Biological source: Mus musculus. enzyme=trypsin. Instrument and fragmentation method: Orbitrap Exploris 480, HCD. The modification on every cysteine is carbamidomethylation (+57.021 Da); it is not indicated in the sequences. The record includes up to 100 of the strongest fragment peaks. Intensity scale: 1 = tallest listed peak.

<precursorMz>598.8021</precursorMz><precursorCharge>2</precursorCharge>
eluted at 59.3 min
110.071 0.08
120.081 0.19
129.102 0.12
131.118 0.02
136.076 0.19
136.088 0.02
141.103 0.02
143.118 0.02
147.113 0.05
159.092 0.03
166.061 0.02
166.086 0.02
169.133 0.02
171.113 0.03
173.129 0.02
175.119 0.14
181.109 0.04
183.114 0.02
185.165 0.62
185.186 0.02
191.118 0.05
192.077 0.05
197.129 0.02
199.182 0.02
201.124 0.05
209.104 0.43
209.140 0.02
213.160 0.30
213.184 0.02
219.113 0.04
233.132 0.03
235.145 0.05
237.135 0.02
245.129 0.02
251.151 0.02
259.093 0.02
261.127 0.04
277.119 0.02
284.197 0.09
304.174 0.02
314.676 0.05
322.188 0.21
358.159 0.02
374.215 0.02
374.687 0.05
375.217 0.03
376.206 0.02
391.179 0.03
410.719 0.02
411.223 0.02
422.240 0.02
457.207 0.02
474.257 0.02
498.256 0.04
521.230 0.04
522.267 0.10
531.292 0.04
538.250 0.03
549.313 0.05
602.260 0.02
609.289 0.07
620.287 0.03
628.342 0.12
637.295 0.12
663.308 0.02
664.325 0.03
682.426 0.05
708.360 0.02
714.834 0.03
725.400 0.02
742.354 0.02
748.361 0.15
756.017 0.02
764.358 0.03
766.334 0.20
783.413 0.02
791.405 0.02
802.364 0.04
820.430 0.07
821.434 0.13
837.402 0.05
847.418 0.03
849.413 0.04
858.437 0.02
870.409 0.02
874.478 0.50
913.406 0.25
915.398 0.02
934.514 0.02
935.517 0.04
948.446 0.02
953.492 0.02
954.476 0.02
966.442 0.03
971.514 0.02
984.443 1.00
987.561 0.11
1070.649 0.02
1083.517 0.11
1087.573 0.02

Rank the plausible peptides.
IVAFEN(+0.98)AFER, 0.98

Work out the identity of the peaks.
984.443	y8
185.165	a2
213.160	b2
913.406	y7
766.334	y6
120.081	Imm-F
175.119	y1
637.295	y5
1083.517	y9
522.267	y4
284.197	b3
191.118	internal AF-CO
219.113	internal AF
171.113	internal VA
457.207	y7++
143.118	internal VA-CO
277.119	internal FE

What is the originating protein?
General vesicular transport factor p115 (Uso1, Q9Z1Z0), residues 203 to 212.